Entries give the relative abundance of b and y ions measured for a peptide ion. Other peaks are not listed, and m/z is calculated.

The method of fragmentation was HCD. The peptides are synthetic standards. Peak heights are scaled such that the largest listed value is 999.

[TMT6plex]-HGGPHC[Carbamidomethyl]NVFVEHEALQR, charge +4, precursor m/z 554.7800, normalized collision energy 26
175.119 <240> (y1)
184.118 <20> (b1^2)
212.629 <30> (b2^2)
241.140 <100> (b3^2)
289.666 <20> (b4^2)
303.178 <70> (y2)
330.491 <40> (b7^3)
358.195 <240> (b5^2)
363.513 <30> (b8^3)
367.229 <70> (b1)
377.204 <340> (y6^2)
416.262 <140> (y3)
438.211 <180> (b6^2)
441.725 <40> (y7^2)
481.272 <500> (b3)
487.299 <659> (y4)
491.259 <40> (y8^2)
495.232 <779> (b7^2)
534.260 <160> (b12^3)
544.766 <999> (b8^2)
546.932 <20> (y13^3)
564.793 <70> (y9^2)
577.274 <110> (b13^3)
579.283 <20> (y14^3)
600.953 <60> (b14^3)
614.328 <30> (y10^2)
616.341 <749> (y5)
618.301 <500> (b9^2)
667.835 <200> (b10^2)
671.349 <40> (y11^2)
681.334 <10> (b16^3)
715.384 <130> (b5)
732.356 <270> (b11^2)
751.364 <70> (y12^2)
753.400 <380> (y6)
819.894 <30> (y13^2)
875.414 <20> (b6)
882.443 <240> (y7)
925.442 <20> (y16^2)
981.511 <130> (y8)
989.457 <20> (b7)
1088.526 <10> (b8)
1128.580 <110> (y9)
1227.648 <20> (y10)
1341.691 <10> (y11)

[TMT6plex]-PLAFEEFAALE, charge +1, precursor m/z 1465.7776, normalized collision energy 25
440.307 <180> (b2)
511.344 <240> (b3)
658.413 <290> (b4)
787.455 <360> (b5)
916.498 <450> (b6)
1063.566 <529> (b7)
1134.603 <919> (b8)
1205.640 <999> (b9)
1318.724 <829> (b10)

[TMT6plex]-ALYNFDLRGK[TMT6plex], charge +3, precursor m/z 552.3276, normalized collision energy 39
295.203 <20> (y3^2)
301.207 <80> (b1)
351.745 <999> (y4^2)
376.276 <20> (y1)
414.291 <100> (b2)
433.297 <140> (y2)
577.355 <60> (b3)
611.843 <10> (b8^2)
621.346 <20> (y8^2)
677.888 <30> (y9^2)
691.398 <80> (b4)
702.482 <10> (y4)
838.466 <10> (b5)
953.493 <140> (b6)

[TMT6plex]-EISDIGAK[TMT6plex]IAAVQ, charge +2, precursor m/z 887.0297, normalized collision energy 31
147.076 <50> (y1)
246.145 <40> (y2)
359.213 <220> (b1)
388.219 <10> (y4)
472.297 <130> (b2)
559.329 <50> (b3)
636.882 <260> (b8^2)
674.356 <340> (b4)
693.424 <360> (b9^2)
728.942 <549> (b10^2)
764.461 <969> (b11^2)
787.440 <90> (b5)
813.995 <999> (b12^2)
844.461 <30> (b6)
858.561 <50> (y6)
915.498 <40> (b7)
929.598 <20> (y7)
986.620 <80> (y8)
1099.704 <100> (y9)
1214.731 <20> (y10)
1272.756 <10> (b8)
1301.763 <40> (y11)
1414.847 <30> (y12)

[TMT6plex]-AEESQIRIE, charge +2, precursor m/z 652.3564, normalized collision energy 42
148.060 <110> (y1)
261.145 <210> (y2)
301.207 <390> (b1)
417.246 <160> (y3)
430.250 <440> (b2)
522.288 <569> (b7^2)
530.330 <110> (y4)
559.292 <669> (b3)
646.325 <599> (b4)
658.388 <80> (y5)
745.420 <430> (y6)
774.383 <999> (b5)
874.463 <320> (y7)
887.467 <290> (b6)
1003.505 <170> (y8)

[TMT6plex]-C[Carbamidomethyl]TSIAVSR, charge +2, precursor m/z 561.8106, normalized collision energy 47
175.119 <979> (y1)
262.151 <190> (y2)
361.219 <100> (y3)
390.201 <320> (b1)
432.257 <140> (y4)
491.249 <260> (b2)
545.341 <70> (y5)
578.281 <999> (b3)
632.373 <120> (y6)
691.365 <649> (b4)
733.420 <140> (y7)
762.402 <490> (b5)
861.470 <40> (b6)

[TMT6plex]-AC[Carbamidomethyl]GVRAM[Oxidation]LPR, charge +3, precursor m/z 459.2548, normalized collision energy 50
175.119 <999> (y1)
193.132 <21> (y3^2)
272.172 <574> (y2)
301.207 <584> (b1)
385.256 <213> (y3)
387.218 <659> (b5^2)
422.737 <138> (b6^2)
461.238 <712> (b2)
518.259 <988> (b3)
617.328 <425> (b4)
844.466 <11> (b6)

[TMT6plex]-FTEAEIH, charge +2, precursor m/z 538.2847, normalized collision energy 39
156.077 <999> (y1)
269.161 <120> (y2)
377.239 <90> (b1)
478.286 <50> (b2)
607.329 <240> (b3)
678.366 <320> (b4)
807.409 <699> (b5)
920.493 <70> (b6)

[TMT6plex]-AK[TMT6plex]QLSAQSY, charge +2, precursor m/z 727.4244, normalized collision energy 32
182.081 <70> (y1)
269.113 <60> (y2)
301.207 <40> (b1)
397.172 <20> (y3)
450.308 <190> (b4^2)
493.824 <360> (b5^2)
529.342 <400> (b6^2)
593.371 <999> (b7^2)
636.887 <430> (b8^2)
658.465 <60> (b2)
786.524 <100> (b3)
899.608 <100> (b4)
986.640 <140> (b5)
1057.677 <130> (b6)
1153.641 <50> (y8)
1185.736 <50> (b7)

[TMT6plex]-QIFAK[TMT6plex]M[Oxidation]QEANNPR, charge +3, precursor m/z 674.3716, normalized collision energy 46
120.081 <110> (F immonium)
175.119 <300> (y1)
272.172 <400> (y2)
358.229 <999> (b1)
386.215 <60> (y3)
471.313 <480> (b2)
500.258 <60> (y4)
523.842 <220> (b5^2)
571.295 <310> (y5)
597.359 <20> (b6^2)
618.381 <340> (b3)
689.418 <260> (b4)
700.337 <100> (y6)
828.396 <160> (y7)
1332.689 <40> (y9)

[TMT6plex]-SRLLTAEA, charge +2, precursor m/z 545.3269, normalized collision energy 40
219.098 <120> (y2)
290.135 <30> (y3)
317.202 <30> (b1)
350.239 <100> (b4^2)
400.763 <320> (b5^2)
436.282 <360> (b6^2)
473.303 <60> (b2)
500.803 <999> (b7^2)
586.387 <50> (b3)
699.471 <40> (b4)
773.452 <20> (y7)
800.519 <100> (b5)
871.556 <80> (b6)
1000.599 <30> (b7)

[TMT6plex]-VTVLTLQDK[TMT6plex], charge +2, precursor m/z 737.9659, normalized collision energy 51
329.239 <919> (b1)
376.276 <340> (y1)
430.286 <999> (b2)
491.303 <70> (y2)
529.355 <390> (b3)
619.361 <30> (y3)
642.439 <160> (b4)
732.445 <20> (y4)
743.486 <30> (b5)
833.493 <10> (y5)